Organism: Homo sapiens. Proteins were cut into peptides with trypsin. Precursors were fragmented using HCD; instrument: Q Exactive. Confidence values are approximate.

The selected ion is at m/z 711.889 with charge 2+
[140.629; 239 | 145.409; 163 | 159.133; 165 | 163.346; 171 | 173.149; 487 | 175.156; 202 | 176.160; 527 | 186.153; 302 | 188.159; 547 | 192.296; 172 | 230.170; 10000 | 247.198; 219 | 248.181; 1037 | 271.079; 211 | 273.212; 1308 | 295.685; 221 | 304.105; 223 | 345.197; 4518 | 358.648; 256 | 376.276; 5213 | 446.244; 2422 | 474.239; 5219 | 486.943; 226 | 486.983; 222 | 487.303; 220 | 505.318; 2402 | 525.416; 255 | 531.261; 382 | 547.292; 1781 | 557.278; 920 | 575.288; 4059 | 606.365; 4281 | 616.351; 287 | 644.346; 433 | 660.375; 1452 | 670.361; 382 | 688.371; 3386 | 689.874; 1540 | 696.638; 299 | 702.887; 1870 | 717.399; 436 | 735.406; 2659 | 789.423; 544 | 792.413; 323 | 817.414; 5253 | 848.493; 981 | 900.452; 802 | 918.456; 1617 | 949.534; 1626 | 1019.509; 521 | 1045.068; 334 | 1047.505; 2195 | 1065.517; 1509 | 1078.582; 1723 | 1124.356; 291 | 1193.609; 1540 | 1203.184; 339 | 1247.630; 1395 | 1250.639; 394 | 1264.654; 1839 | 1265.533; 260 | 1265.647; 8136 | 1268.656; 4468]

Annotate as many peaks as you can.
| m/z | ion |
|---|---|
| 376.28 | y1+ +K(tmt) |
| 505.32 | y2+ +E |
| 606.37 | y3+ +T |
| 735.41 | y4+ +E |
| 848.49 | y5+ +L |
| 949.53 | y6+ +T |
| 1078.58 | y7+ +E |
| 345.20 | b1+ +(tmt)-D |
| 474.24 | b2+ +E |
| 575.29 | b3+ +T |
| 688.37 | b4+ +L |
| 817.41 | b5+ +E |
| 918.46 | b6+ +T |
| 1047.51 | b7+ +E |
| 487.30 | y2-H2O+ |
| 717.40 | y4-H2O+ |
| 557.28 | b3-H2O+ |
| 670.36 | b4-H2O+ |
| 900.45 | b6-H2O+ |
| 446.24 | a2+ |
| 547.29 | a3+ |
| 660.38 | a4+ |
| 789.42 | a5+ |
| 1019.51 | a7+ |
| 702.89 | precursor-H2O++ |
| 230.17 | whole tag |

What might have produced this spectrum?
(tmt)-DETLETEK(tmt) (confidence 0.99)